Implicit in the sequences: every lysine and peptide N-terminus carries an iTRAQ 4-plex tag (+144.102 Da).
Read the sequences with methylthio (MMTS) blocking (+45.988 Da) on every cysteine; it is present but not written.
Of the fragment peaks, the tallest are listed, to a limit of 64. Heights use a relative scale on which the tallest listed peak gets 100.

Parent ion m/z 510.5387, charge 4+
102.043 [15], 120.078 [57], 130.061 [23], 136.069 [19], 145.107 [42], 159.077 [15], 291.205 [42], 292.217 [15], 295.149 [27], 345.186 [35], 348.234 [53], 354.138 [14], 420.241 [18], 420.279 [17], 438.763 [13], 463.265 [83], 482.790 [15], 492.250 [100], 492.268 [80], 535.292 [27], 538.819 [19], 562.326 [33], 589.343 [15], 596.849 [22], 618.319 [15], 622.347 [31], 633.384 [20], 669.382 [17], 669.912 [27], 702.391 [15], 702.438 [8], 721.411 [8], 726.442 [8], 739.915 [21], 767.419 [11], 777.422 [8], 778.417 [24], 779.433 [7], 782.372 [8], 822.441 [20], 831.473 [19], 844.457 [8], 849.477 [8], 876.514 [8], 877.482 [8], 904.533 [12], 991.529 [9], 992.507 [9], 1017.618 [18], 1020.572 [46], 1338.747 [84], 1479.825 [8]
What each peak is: 120.08 immonium F; 145.11 tag ion; 345.19 b2; 348.23 y2; 492.25 b3; 669.38 y9²⁺; 702.39 b5; 739.92 b10²⁺
Top candidate: AEFPIFDKIEVNGK, probable
Elemental formula: C87[13C]9H151N20[15N]3O25; Explained intensity: 27%; Stretches of unproven order: A1-E2, P4-I5, F6-E10, V11-N12, G13-K14

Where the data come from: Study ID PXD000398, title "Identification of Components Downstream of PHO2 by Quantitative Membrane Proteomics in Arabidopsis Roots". The sample material stems from Arabidopsis thaliana. Sample conditions: material: root; fraction: SCX fraction 48. Enzyme used for proteolysis: trypsin. Instrument for these spectra: TripleTOF 5600.